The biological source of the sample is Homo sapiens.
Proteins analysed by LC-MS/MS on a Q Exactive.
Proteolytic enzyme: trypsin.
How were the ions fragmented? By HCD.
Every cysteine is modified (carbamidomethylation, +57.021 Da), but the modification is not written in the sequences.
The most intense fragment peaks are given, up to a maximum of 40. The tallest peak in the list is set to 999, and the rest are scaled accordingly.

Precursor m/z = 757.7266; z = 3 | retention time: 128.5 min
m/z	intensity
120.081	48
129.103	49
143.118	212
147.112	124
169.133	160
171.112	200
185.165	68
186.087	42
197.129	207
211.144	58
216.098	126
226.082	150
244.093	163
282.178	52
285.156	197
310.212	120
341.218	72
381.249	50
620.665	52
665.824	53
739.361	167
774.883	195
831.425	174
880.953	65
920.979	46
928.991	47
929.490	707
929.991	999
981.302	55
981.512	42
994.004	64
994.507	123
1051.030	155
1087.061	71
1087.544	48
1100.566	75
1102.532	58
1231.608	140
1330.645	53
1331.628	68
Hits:
1. VANEPVLAFTQ(deam)GSPERDALQK	0.95
2. VANEPVLAFTQGSPERDALQ(deam)K	0.05
Calculated monoisotopic mass: 2270.1543 Da
Cleavages seen: 10 of 20
Labelled peaks under the best match:
ion	m/z
imm F	120.081
y1-18	129.103
a2	143.118
y1	147.112
int. PV-28	169.133
b2	171.112
int. AN	186.087
int. PV	197.129
int. NE-28	216.098
int. NE-18	226.082
int. NE	244.093
b3	285.156
int. PVL	310.212
int. PVLA	381.249
y12(2+)	665.824
y13(2+)	739.361
y14(2+)	774.883
y15(2+)	831.425
y16(2+)	880.953
y17-17(2+)	920.979
y17(2+)	929.490
y17(2+)+i	929.991
y18(2+)	994.004
y18(2+)+i	994.507
y19(2+)	1051.030
y10	1100.566
y12	1330.645